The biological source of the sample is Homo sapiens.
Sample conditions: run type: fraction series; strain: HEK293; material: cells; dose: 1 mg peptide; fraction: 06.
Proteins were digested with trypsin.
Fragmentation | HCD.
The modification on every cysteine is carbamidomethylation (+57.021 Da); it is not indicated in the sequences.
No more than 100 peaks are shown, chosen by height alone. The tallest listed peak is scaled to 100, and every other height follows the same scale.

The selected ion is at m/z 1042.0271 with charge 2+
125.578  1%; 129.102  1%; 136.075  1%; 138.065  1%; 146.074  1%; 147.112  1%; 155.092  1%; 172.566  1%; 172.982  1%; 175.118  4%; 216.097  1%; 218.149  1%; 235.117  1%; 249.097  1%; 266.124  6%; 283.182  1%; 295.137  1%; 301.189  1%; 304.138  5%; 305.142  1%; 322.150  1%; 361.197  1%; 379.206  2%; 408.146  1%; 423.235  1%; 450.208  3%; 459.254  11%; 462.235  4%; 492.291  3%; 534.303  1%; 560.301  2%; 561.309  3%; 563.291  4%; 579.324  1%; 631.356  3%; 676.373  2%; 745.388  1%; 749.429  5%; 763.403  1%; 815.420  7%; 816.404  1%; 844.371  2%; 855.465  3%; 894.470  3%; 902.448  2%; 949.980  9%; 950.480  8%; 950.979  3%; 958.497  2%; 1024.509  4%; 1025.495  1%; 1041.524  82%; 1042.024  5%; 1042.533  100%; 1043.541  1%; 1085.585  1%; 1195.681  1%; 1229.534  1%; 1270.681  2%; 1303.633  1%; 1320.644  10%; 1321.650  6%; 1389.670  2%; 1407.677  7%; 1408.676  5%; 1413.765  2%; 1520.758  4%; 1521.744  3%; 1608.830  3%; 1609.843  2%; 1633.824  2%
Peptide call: SPHQLLSPSSFSPSATPSQK, high, 99%
Modified residues: none
Mass error: +0.7 ppm
Cleavages seen: 11 of 19
Protein match: DNA polymerase alpha subunit B (POLA2, Q14181)
Measured neutral mass: 2082.040 Da
Order not fixed by the main ion series: S1-P2, P8-F11, P13-A15, P17-Q19
Interpreted peaks:
mz,ion
129.102,y1-H2O+
147.112,y1+
216.097,int. SQ
235.117,int. PH
266.124,int. HQ
304.138,b3-H2O+
305.142,b3-H2O+ isotope
322.150,b3+
379.206,int. HQL
450.208,b4+
459.254,y4+
492.291,int. HQLL
560.301,y5+
563.291,b5+
676.373,b6+
745.388,b7-H2O+
763.403,b7+
815.420,y8+
902.448,y9+
949.980,y18++
950.480,y18++ isotope
950.979,y18++ 2nd isotope
1042.024,parent++
1320.644,y13+
1321.650,y13+ isotope
1389.670,y14-H2O+
1407.677,y14+
1408.676,y14+ isotope
1520.758,y15+
1633.824,y16+